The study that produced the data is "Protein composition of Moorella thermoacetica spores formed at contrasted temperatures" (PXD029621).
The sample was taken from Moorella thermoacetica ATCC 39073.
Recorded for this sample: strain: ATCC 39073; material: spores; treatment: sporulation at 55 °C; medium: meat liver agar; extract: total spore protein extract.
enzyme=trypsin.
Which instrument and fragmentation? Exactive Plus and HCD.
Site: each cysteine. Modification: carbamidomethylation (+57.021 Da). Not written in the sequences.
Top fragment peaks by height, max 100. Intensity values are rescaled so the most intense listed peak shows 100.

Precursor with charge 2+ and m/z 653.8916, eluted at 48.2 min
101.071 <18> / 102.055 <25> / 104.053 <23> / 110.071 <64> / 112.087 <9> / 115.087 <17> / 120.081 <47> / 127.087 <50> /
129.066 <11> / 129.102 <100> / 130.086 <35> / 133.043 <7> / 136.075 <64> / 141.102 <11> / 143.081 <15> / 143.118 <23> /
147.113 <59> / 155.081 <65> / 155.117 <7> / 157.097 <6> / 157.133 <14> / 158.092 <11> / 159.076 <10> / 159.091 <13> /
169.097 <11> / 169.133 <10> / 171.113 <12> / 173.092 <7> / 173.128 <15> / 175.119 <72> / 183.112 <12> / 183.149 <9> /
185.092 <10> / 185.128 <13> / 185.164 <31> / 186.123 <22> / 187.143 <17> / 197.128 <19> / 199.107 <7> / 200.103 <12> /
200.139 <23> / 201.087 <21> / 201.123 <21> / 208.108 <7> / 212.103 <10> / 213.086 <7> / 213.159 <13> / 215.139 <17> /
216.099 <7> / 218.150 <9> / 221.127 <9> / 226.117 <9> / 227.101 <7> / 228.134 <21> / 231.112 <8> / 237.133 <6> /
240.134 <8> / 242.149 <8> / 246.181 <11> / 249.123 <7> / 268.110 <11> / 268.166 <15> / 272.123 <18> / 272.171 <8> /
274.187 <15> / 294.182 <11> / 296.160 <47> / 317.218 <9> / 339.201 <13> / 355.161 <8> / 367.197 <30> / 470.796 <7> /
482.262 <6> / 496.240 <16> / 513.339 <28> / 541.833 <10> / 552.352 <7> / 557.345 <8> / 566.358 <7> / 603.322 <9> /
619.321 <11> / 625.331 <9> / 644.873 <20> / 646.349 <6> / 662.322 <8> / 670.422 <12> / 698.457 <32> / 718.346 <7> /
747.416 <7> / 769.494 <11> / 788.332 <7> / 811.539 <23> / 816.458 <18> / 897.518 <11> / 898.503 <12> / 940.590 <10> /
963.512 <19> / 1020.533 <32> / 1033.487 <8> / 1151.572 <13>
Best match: [Gln->pyro-Glu]-QIAAELGKPVAVK (99%)
Formula: C60H103N15O17; Error: +2.3 ppm; Cleavages seen: 9 of 12; Residues the ladder does not order: Q1-I2, G7-K8, P9-V10
Peak annotations: imm(Q) (101.071), imm(E) (102.055), y1-18 (129.102), y1-17 (130.086), y1 (147.113), a2 (197.128), y2 (246.181), a3 (268.166), internal-AAE (272.123), b3 (296.160), y3 (317.218), a4 (339.201), b4 (367.197), y9^2 (470.796), b5 (496.240), y5 (513.339), y11^2 (541.833), y7 (698.457), y8 (811.539), y9 (940.590)